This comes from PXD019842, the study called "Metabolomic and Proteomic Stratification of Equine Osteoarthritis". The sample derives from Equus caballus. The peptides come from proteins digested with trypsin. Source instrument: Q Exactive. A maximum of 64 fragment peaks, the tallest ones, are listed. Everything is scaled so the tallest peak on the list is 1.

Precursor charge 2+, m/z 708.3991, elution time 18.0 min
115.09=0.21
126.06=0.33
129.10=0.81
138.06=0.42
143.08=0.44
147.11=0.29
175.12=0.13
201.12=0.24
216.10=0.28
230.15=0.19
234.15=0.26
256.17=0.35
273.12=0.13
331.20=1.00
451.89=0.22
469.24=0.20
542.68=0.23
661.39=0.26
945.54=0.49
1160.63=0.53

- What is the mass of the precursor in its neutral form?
  1414.784 Da, from (m/z − 1.00728) × 2.

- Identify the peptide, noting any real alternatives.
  {"AAISQGVQTTKPSK": "99%"}

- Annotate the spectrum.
  331.20: y3; 129.10: y1-H2O; 1160.63: y11; 945.54: y9; 143.08: b2; 256.17: b3; 147.11: y1; 216.10: int SQ; 661.39: y6; 234.15: y2; 201.12: int IS; 115.09: a2; 230.15: int TK; 273.12: int SQG

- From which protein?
  Immmunoglobulin lambda light chain variable region (IGL, A0A0A1E6L5), residues 177 to 190.

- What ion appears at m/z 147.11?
  The m/z 147.11 peak is y1, meaning the last residue (K), charge 1+.

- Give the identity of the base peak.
  The peak at m/z 331.20 comes from y3, that is, the last 3 residues (PSK), charge 1+.